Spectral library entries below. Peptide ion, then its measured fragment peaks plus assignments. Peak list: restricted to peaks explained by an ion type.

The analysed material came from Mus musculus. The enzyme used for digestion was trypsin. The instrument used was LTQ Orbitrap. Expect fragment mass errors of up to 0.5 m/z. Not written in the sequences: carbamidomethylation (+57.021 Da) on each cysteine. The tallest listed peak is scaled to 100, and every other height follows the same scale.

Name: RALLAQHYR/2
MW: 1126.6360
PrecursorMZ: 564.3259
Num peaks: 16
175.21 7 y1
228.30 2 b2
458.29 2 y3-NH3
475.42 4 y3
477.47 13 b8^2
525.45 4 b5
555.78 100 precursor-H2O^2
636.51 4 b6-NH3
653.50 12 b6
674.42 7 y5
773.58 3 b7-NH3
900.64 7 y7
936.61 2 b8-NH3
953.58 18 b8
971.60 21 y8
972.58 3 y8 13C
Match probability: 0.99

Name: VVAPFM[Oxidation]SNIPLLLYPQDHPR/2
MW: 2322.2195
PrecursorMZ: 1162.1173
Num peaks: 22
409.29 12 y3
749.55 84 y6
750.52 24 y6 13C
912.45 77 y7
913.56 25 y7 13C
958.59 13 b9-NH3
975.37 28 b9
976.42 14 b9 13C
1018.70 10 y17-H2O^2
1025.51 33 y8
1027.81 100 y17^2
1054.41 14 b10-H2O or y18-H2O^2
1062.94 11 y18^2
1121.65 16 y9-NH3
1122.71 13 y9-NH3 13C
1153.33 22 precursor-H2O^2
1348.71 94 y11
1349.80 78 y11 13C
1411.66 18 b13
1574.75 25 b14
1575.66 14 b14 13C
1662.83 11 y14
Match probability: 0.99